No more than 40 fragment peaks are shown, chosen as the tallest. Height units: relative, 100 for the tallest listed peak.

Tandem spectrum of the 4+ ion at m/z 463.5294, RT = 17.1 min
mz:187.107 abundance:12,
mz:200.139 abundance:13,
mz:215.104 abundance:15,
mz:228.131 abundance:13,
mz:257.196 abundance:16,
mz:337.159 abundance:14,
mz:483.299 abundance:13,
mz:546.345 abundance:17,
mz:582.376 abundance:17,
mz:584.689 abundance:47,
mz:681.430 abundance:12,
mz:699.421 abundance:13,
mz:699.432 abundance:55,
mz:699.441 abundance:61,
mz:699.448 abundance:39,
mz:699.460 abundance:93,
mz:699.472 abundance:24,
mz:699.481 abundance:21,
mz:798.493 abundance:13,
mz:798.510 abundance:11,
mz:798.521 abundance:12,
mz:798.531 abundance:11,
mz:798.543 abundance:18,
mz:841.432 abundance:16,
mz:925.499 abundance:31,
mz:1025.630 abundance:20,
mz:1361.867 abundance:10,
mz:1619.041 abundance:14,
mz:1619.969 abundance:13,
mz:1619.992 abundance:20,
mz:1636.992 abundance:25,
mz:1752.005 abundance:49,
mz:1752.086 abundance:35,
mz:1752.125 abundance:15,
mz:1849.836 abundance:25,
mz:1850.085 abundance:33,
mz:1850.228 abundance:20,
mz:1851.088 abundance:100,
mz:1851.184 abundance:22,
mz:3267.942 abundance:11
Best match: VDQKLELNIVPRTKVV (confidence 0.90)
Elemental formula: C83H147N23O24 | Calculated monoisotopic mass: 1850.0989 Da | Precursor mass error: -5.6 ppm | Bonds covered: 5 of 15 | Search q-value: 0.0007 | Species: Homo sapiens | Measured neutral mass: 1850.088 Da | Order not fixed by the main ion series: Q3-L7, N8-I9, P11-V16
Peak labels: a2 = 187.107 | b2 = 215.104 | PRTK internal = 483.299 | y14³⁺ = 546.345 | PRTKV internal = 582.376 | y15³⁺ = 584.689 | y6-H2O = 681.430 | y6 = 699.448 | y7 = 798.521 | y9 = 1025.630 | y14-H2O = 1619.041 | y14-NH3 = 1619.992 | y14 = 1636.992 | y15 = 1752.005 | parent = 1851.088

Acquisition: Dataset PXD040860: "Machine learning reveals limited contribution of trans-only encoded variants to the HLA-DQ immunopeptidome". The sample is from Homo sapiens. Conditions of this sample: run type: fraction series; strain: IHW09060; material: HLA-homozygous B lymphoblastoid cells; medium: RPMI with 15% fetal bovine serum and sodium pyruvate; extract: HLA-DQ-bound peptides (SPVL3 antibody affinity eluate); fraction: RP-HPLC fraction 21. No protease digestion was performed before the peptides were measured. The mass spectrometer was TripleTOF 5600.